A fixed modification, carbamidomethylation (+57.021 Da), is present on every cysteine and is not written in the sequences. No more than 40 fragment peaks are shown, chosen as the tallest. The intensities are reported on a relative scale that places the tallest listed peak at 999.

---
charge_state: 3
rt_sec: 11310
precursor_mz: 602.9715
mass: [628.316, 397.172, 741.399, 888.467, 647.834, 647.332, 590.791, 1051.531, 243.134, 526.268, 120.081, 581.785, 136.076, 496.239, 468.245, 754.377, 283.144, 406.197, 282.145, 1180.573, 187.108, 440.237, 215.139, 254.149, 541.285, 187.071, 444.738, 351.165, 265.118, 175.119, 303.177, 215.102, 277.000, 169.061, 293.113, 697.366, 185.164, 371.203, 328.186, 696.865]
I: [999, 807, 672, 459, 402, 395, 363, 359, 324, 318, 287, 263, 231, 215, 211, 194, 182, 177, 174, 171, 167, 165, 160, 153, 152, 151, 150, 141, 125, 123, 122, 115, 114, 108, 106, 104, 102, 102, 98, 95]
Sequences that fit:
  EGLDVLEYFISTHGAR - 50%
  EGLDVIEYFLSTHGAR - 50%
Neutral mass: 1805.893 Da
Fragment ions (best match):
ion	m/z
y6	628.316
b4-H2O	397.172
y7	741.399
y8	888.467
y11++ isotope	647.834
y11++	647.332
y10++	590.791
y9	1051.531
int LE	243.134
y9++	526.268
immonium F	120.081
y10-H2O++	581.785
immonium Y	136.076
b5-H2O	496.239
y13++	754.377
int LEY	406.197
b3-H2O	282.145
y10	1180.573
int DV-CO	187.108
y4	440.237
int LE-CO	215.139
y5	541.285
b2	187.071
y8++	444.738
int EY-CO	265.118
y1	175.119
y3	303.177
int DV	215.102
b2-H2O	169.061
int EY	293.113
y12++ isotope	697.366
y7++	371.203
int LDV	328.186
y12++	696.865

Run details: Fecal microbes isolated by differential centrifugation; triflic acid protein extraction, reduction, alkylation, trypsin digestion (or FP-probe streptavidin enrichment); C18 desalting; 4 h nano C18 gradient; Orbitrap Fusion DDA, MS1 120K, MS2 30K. Recorded for this sample: organism: human gut microbiota; material: fecal microbes (stool). Digest: trypsin. Measured on Orbitrap Fusion (HCD).